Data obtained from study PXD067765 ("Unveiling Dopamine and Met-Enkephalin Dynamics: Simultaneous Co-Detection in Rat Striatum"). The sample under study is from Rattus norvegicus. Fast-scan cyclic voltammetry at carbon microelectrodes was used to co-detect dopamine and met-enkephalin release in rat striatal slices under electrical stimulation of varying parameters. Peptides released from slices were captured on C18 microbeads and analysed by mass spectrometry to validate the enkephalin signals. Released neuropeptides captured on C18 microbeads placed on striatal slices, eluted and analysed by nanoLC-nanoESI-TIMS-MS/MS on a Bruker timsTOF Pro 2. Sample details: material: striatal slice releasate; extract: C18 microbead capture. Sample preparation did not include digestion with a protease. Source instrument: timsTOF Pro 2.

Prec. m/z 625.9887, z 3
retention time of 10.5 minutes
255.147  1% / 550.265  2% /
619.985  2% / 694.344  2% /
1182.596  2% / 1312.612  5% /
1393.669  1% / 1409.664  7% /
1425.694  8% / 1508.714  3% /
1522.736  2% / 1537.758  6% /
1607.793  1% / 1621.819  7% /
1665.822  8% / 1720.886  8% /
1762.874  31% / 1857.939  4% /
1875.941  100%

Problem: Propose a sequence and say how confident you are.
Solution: LPQKSQRTQDENPVVH (99%)

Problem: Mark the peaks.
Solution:
  255.147 y2
  619.985 parent-H2O³⁺
  694.344 y6
  1182.596 b10
  1409.664 y12
  1425.694 b12
  1522.736 b13
  1537.758 y13
  1621.819 b14
  1665.822 y14
  1720.886 b15
  1762.874 y15
  1875.941 parent